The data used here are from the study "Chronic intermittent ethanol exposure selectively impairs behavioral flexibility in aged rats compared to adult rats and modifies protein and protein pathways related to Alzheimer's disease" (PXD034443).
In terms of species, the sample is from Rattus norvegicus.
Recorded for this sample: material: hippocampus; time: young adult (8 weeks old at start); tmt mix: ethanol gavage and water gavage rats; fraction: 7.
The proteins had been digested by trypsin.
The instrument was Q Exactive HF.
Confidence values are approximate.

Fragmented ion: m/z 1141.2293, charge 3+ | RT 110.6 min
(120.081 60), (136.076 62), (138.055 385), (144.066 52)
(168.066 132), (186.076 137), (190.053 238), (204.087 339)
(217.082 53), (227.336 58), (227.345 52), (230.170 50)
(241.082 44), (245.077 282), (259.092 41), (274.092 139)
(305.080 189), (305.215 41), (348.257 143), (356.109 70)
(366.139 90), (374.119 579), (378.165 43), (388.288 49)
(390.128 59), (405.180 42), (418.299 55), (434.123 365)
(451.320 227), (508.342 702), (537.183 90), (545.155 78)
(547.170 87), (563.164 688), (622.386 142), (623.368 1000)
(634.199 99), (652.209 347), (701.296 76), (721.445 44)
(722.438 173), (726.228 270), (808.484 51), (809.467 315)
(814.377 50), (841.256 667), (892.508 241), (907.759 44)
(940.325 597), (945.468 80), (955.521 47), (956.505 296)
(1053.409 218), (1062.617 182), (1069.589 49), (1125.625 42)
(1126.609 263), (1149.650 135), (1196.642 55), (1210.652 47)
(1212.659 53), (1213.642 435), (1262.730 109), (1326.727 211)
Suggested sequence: [+42.0106]-M[+15.9949]DEEYDVIVLGTGLTEC[+57.0215]ILSGIM[+15.9949]SVNGK[+304.2071] (prob. 99%)
Molecular formula: C140[13C]7H242N32[15N]2O52S3
Mass error: -0.4 ppm
Matched intensity: 51%
Organism: Rattus norvegicus
Neutral mass: 3420.666 Da
Peaks accounted for:
(120.081 60) none, (136.076 62) immonium Y, (138.055 385) none, (144.066 52) none
(168.066 132) none, (186.076 137) none, (190.053 238) b1+, (204.087 339) none
(217.082 53) int(DE-CO), (227.336 58) none, (227.345 52) none, (230.170 50) none
(241.082 44) b2-CH4SO+, (245.077 282) int(DE), (259.092 41) int(EE), (274.092 139) none
(305.080 189) b2+, (305.215 41) cleaved tag, (348.257 143) none, (356.109 70) int(DEE-H2O)
(366.139 90) none, (374.119 579) int(DEE), (378.165 43) int(YDV), (388.288 49) none
(390.128 59) none, (405.180 42) int(SGIM[+15.9949]), (418.299 55) none, (434.123 365) b3+
(451.320 227) y1+, (508.342 702) y2+, (537.183 90) int(DEEY), (545.155 78) b4-H2O+
(547.170 87) none, (563.164 688) b4+, (622.386 142) y3+, (623.368 1000) none
(634.199 99) none, (652.209 347) none, (701.296 76) none, (721.445 44) none
(722.438 173) none, (726.228 270) b5+, (808.484 51) y5+, (809.467 315) none
(814.377 50) none, (841.256 667) b6+, (892.508 241) none, (907.759 44) none
(940.325 597) b7+, (945.468 80) none, (955.521 47) y6+, (956.505 296) none
(1053.409 218) b8+, (1062.617 182) none, (1069.589 49) none, (1125.625 42) y8+
(1126.609 263) y19-H2O++, (1149.650 135) none, (1196.642 55) none, (1210.652 47) none
(1212.659 53) y9+, (1213.642 435) none, (1262.730 109) none, (1326.727 211) none